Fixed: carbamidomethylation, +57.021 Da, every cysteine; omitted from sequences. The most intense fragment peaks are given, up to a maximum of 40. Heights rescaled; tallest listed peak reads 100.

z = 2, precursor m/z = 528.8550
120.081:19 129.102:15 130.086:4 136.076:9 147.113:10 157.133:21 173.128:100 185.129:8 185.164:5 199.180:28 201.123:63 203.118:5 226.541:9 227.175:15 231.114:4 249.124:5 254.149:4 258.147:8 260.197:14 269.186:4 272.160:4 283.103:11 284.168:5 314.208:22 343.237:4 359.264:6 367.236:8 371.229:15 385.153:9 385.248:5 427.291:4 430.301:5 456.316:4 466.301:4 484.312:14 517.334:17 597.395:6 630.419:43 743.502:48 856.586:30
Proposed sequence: SLIILSAVLK, probability 75% or SLIIISAVLK, probability 25%
I/L variants: identical fragment masses.
Peaks accounted for, taking the likeliest candidate: y1-18 129.102, y1-17 130.086, y1 147.113, a2 173.128, LI-28 internal 199.180, b2 201.123, LI internal 227.175, LSA-18 internal 254.149, SAV internal 258.147, y2 260.197, LSA internal 272.160, b3 314.208, y3 359.264, LSAV internal 371.229, b4 427.291, y4 430.301, y5 517.334, y6 630.419, y7 743.502, y8 856.586

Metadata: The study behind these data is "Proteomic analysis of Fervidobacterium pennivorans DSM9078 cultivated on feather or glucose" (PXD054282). Source organism: Fervidobacterium pennivorans DSM 9078. Sample details: strain: DSM 9078; genome: CP003260. The peptides result from digestion with trypsin. These spectra were measured on Orbitrap Exploris 480.